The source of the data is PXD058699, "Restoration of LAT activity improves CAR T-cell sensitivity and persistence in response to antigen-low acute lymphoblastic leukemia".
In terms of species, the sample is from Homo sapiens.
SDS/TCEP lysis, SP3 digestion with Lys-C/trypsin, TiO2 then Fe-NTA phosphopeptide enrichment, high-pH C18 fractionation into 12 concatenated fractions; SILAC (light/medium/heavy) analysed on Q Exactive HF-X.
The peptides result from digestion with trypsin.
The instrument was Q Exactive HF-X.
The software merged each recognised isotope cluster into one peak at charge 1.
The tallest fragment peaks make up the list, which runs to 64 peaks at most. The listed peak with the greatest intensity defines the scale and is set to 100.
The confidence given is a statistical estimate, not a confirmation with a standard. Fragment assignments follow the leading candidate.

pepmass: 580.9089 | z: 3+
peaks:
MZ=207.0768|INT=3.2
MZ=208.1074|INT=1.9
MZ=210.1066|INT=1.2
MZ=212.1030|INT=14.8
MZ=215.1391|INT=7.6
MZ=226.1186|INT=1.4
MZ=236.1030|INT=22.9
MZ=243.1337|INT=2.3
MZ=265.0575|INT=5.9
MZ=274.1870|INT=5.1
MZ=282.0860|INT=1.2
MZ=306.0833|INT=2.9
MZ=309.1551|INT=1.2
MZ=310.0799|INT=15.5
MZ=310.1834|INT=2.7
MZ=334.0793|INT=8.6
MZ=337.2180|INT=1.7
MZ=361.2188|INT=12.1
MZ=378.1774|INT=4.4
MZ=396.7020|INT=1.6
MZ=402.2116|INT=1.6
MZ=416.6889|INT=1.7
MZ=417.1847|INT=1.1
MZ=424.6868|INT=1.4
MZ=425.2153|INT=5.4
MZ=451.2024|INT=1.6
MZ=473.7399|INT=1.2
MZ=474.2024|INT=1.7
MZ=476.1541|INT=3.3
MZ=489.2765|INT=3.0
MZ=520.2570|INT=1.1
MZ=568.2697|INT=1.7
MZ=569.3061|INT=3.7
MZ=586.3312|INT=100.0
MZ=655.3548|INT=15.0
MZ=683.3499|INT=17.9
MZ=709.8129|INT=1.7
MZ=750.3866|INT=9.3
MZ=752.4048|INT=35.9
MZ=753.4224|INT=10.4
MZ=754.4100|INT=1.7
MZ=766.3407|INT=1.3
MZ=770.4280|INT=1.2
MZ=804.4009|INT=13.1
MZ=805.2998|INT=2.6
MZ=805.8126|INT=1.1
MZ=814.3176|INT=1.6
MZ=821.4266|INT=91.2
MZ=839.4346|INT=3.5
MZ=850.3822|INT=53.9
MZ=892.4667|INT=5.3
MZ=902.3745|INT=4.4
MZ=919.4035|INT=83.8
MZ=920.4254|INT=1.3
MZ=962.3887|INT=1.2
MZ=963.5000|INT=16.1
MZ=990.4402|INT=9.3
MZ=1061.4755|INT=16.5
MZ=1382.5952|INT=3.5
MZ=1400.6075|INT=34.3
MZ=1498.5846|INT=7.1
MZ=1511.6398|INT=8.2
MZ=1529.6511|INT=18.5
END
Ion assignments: -
Proposed sequence: no peptide assigned
Neutral mass: 1739.705 Da